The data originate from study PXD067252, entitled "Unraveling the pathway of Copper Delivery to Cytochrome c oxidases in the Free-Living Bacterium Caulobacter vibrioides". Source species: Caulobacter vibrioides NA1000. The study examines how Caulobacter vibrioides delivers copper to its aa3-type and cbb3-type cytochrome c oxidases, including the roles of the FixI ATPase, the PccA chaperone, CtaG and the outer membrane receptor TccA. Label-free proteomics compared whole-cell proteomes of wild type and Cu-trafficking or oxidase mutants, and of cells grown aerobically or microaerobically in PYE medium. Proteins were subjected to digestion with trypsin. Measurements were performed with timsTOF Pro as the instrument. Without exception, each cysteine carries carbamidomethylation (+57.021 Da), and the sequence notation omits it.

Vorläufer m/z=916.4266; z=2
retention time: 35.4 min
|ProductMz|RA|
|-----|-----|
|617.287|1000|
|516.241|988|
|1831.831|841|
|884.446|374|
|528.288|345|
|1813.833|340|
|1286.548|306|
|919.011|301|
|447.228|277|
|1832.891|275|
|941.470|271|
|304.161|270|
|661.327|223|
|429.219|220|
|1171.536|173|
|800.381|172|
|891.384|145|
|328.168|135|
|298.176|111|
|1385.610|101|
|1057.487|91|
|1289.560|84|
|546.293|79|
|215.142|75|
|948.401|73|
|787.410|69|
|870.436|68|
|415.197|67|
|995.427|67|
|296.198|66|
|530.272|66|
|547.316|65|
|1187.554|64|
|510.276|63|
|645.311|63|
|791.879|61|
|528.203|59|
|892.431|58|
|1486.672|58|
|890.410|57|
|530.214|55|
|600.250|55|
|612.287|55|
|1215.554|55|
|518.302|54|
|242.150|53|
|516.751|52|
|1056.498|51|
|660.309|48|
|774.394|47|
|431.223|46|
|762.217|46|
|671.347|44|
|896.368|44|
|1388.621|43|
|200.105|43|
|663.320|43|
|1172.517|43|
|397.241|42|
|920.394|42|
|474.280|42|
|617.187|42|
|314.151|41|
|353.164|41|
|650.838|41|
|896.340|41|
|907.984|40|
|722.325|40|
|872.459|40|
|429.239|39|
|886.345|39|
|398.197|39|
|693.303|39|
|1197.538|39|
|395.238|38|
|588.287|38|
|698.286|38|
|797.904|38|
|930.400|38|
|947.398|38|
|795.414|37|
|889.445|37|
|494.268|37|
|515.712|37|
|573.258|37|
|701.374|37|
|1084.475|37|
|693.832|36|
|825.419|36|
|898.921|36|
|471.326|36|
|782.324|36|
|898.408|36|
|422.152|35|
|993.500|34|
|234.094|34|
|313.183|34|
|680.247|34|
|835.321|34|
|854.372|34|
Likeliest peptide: MTLTVDDDGPGLTPDER (firm, 99%)
Modified residues: none
Formula: C75H122N20O31S
Error: +4.4 ppm
Matched intensity: 61%
Bond coverage: 12 of 16
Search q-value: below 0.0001
Protein: histidine kinase (CCNA_02853, A0A0H3CAV5)
Organism: Caulobacter vibrioides
Neutral mass: 1830.839 Da
Residues whose order the peaks leave open: M1-T2, G11-L12, P14-D15, E16-R17
What each peak is: 304.161 (y2+), 516.241 (y4+), 617.287 (y5+), 787.410 (y7+), 884.446 (y8+), 941.470 (y9+), 1056.498 (y10+), 1171.536 (y11+), 1286.548 (y12+), 1385.610 (y13+), 693.303 (y13++), 1486.672 (y14+), 800.381 (y15++), 447.228 (b4+), 546.293 (b5+), 661.327 (b6+), 891.384 (b8+), 948.401 (b9+), 1215.554 (b12+), 600.250 (y5-NH3+), 791.879 (y15-NH3++), 328.168 (b3-H2O+), 429.219 (b4-H2O+), 528.288 (b5-H2O+), 930.400 (b9-H2O+), 1084.475 (b11-H2O+), 1197.538 (b12-H2O+), 518.302 (a5+), 1831.831 (parent+)